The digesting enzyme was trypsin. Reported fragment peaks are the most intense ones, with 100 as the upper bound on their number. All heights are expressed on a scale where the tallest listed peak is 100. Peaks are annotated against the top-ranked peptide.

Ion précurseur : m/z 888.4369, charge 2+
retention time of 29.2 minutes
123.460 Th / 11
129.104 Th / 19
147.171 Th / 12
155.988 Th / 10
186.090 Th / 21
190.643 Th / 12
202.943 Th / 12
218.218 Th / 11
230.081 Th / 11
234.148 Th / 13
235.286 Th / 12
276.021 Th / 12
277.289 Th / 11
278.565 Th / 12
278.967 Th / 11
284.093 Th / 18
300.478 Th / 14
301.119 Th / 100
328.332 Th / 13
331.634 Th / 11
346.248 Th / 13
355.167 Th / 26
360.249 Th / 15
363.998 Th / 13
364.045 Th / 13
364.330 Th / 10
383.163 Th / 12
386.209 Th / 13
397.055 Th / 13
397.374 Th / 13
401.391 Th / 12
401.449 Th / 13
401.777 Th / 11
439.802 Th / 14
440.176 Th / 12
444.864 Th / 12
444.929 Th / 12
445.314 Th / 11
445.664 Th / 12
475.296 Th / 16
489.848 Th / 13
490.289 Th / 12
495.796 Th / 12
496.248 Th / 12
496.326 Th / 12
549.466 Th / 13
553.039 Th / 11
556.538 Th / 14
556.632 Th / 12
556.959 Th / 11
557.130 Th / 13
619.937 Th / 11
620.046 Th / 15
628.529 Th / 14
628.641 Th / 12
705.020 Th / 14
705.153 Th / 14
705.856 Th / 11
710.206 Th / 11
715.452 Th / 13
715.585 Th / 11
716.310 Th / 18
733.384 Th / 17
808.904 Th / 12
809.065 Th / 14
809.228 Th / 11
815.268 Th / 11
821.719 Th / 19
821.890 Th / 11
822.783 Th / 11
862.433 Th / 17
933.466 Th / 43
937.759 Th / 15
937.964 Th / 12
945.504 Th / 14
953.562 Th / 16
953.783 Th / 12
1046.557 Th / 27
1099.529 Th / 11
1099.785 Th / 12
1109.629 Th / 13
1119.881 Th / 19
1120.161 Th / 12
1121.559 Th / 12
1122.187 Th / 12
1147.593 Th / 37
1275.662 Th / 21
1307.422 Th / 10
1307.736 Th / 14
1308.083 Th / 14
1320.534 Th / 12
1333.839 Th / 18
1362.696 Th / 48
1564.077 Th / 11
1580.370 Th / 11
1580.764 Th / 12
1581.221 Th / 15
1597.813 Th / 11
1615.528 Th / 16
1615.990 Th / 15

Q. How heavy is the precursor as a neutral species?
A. 1774.859 Da, found by subtracting 1.00728 from the m/z and multiplying the difference by 2.

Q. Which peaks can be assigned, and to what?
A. y3 346.248, y4 475.296, y6 733.384, y7 862.433, y8 933.466, y9 1046.557, y10 1147.593, y11 1275.662, y12 1362.696, b2 186.090, b3 301.119, y1-H2O 129.104, b3-NH3 284.093

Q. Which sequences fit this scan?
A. ANDLSQTLAEEEEKAK
Chance of being right: 99%